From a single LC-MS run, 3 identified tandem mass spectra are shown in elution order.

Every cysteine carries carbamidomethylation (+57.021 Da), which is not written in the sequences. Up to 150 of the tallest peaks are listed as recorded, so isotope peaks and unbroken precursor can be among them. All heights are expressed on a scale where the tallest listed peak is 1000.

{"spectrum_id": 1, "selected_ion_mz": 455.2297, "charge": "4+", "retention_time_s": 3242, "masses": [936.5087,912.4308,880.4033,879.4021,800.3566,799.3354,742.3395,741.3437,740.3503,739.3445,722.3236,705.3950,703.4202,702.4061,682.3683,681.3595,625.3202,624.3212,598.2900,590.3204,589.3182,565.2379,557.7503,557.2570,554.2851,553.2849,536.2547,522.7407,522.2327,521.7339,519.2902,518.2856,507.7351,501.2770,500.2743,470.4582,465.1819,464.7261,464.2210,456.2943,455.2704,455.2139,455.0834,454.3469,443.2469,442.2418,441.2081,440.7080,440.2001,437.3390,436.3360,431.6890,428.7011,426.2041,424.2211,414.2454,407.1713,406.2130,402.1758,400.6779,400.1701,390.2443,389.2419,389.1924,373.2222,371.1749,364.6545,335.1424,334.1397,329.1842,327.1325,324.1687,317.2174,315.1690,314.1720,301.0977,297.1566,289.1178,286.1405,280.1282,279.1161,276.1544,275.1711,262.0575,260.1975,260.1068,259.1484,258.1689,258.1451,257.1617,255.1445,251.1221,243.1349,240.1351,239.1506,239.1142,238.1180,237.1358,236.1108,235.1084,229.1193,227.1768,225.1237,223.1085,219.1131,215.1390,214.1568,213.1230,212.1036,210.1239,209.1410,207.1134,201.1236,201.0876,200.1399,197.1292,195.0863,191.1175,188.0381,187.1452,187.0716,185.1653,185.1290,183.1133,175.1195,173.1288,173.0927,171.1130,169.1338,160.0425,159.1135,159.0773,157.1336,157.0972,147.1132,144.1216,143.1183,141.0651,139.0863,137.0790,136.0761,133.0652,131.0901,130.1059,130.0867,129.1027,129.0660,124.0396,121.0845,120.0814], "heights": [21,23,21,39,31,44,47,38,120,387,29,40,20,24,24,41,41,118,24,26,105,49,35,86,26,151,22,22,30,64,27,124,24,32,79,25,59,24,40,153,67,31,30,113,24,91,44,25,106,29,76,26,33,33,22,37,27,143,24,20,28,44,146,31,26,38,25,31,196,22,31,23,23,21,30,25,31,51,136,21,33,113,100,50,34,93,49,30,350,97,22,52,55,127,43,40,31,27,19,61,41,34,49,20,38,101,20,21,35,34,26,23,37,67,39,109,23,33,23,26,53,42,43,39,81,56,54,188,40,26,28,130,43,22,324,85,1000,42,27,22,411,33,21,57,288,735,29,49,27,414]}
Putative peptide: DAKPNDTHYALAELEK via the M+3 peak
How sure: 99%
PTMs: none; Elemental formula: C79H123N21O28; Theoretical neutral mass: 1813.8846 Da
Labelled peaks: y(1) (147.1132), y(2) (276.1544), y(3) (389.2419), y(4) (518.2856), y(5) (589.3182), y(6) (702.4061), y(8) (936.5087), b(2) (187.0716), b(3) (315.1690), b(7) (742.3395), b(8) (879.4021), b(8) 2+ (440.2001), b(9) 2+ (521.7339), b(10) 2+ (557.2570), y(1)-H2O (129.1027), y(1)-NH3 (130.0867), y(2)-H2O (258.1451), y(4)-H2O (500.2743), b(3)-H2O (297.1566), b(8)-NH3 2+ (431.6890), a(2) (159.0773), int(LAE) (314.1720), int(PND) (327.1325), int(THY) (402.1758), int(PNDTH) (565.2379), imm. Y (136.0761), y(1)-H2O M+1 (130.1059), y(1)-NH3 M+1 (131.0901), imm. Y M+1 (137.0790), y(2)-H2O M+1 (259.1484), y(3) M+1 (390.2443), y(4)-H2O M+1 (501.2770), y(4) M+1 (519.2902), b(9) 2+ M+1 (522.2327), y(5) M+1 (590.3204), b(8) M+1 (880.4033)

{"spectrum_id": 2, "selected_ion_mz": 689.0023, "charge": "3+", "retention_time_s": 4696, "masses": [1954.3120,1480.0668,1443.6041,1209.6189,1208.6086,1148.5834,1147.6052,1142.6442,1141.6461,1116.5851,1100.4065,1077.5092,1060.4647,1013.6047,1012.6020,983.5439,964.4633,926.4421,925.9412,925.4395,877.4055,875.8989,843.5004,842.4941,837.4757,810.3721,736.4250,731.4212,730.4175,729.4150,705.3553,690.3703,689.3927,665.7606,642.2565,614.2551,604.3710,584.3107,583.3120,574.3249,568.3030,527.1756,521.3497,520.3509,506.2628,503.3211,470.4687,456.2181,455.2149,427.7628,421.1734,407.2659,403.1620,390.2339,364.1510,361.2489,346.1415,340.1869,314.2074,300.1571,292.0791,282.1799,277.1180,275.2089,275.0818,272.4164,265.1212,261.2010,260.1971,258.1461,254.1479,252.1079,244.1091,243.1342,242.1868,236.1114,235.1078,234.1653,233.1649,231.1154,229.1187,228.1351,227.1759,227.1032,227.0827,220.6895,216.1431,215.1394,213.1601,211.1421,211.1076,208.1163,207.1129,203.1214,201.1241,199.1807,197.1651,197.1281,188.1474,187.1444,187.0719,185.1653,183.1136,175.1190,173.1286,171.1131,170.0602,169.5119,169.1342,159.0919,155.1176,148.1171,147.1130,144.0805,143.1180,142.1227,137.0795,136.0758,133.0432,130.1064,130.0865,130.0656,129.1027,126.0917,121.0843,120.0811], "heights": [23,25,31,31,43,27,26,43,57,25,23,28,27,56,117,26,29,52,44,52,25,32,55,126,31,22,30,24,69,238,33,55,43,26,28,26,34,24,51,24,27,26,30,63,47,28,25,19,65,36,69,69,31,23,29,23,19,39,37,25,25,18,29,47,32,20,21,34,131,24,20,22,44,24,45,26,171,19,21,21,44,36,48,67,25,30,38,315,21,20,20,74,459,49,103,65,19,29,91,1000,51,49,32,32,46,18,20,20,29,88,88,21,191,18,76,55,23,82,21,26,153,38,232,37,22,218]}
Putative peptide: TIVMCNHDQQTTDLFLK via the M+1 peak
How sure: 99%
PTMs: only the fixed ones; Elemental formula: C88H142N24O29S2; Theoretical neutral mass: 2062.9816 Da; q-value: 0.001
Labelled peaks: y(1) (147.1130), y(2) (260.1971), y(3) (407.2659), y(4) (520.3509), y(6) (736.4250), y(7) (837.4757), y(10) (1208.6086), y(13) 2+ (810.3721), y(14) 2+ (875.8989), y(15) 2+ (925.4395), b(2) (215.1394), b(3) (314.2074), y(1)-H2O (129.1027), y(1)-NH3 (130.0865), y(2)-H2O (242.1868), y(4)-NH3 (503.3211), b(2)-H2O (197.1281), a(2) (187.1444), imm. F (120.0811), imm. C(cam) (133.0432), imm. F M+1 (121.0843), y(1)-H2O M+1 (130.1064), y(1) M+1 (148.1171), a(2) M+1 (188.1474), b(2) M+1 (216.1431), y(2) M+1 (261.2010), y(4) M+1 (521.3497), y(15) 2+ M+1 (925.9412), y(15) 2+ M+2 (926.4421), y(10) M+1 (1209.6189)

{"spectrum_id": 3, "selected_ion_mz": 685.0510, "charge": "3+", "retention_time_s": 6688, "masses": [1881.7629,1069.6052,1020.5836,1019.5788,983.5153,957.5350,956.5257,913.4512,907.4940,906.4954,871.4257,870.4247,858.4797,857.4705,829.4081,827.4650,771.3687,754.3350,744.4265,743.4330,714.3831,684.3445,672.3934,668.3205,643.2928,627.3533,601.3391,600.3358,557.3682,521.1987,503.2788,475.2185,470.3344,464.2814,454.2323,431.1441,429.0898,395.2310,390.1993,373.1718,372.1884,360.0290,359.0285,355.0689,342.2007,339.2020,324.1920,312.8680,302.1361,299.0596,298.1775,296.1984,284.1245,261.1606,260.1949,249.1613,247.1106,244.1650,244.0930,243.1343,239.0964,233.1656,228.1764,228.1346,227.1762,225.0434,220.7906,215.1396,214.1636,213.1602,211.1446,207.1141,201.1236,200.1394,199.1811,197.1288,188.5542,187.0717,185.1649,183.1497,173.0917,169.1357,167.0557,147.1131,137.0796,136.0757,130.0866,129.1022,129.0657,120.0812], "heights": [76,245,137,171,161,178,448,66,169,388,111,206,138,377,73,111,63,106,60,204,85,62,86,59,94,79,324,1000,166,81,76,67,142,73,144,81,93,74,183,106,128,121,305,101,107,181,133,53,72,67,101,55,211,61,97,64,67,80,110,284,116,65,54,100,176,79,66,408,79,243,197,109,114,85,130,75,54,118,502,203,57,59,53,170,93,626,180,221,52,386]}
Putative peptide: VIEGEDLNILVGSIPIQDK via the M+1 peak
How sure: 90%
PTMs: none; Elemental formula: C91H154N22O31; Theoretical neutral mass: 2051.1150 Da; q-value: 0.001
Labelled peaks: y(1) (147.1131), y(3) (390.1993), y(4) (503.2788), y(5) (600.3358), y(8) (857.4705), y(9) (956.5257), y(10) (1069.6052), y(15) 2+ (827.4650), b(2) (213.1602), b(3) (342.2007), b(6) (643.2928), b(8) (870.4247), b(9) (983.5153), y(1)-H2O (129.1022), y(1)-NH3 (130.0866), y(3)-H2O (372.1884), y(3)-NH3 (373.1718), b(3)-H2O (324.1920), a(2) (185.1649), int(SIP) (298.1775), int(PIQ) (339.2020), int(EGED) (431.1441), int(PIQD) (454.2323), b(2) M+1 (214.1636), y(5) M+1 (601.3391), y(8) M+1 (858.4797), b(8) M+1 (871.4257), y(9) M+1 (957.5350)

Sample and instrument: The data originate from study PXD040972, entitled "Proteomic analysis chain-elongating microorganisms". Sample details: organism: Clostridium kluyveri-dominated enrichment culture; material: cell pellet; medium: mineral medium. The sample was digested using trypsin. The measurements used Q Exactive as the mass spectrometer and HCD for fragmentation.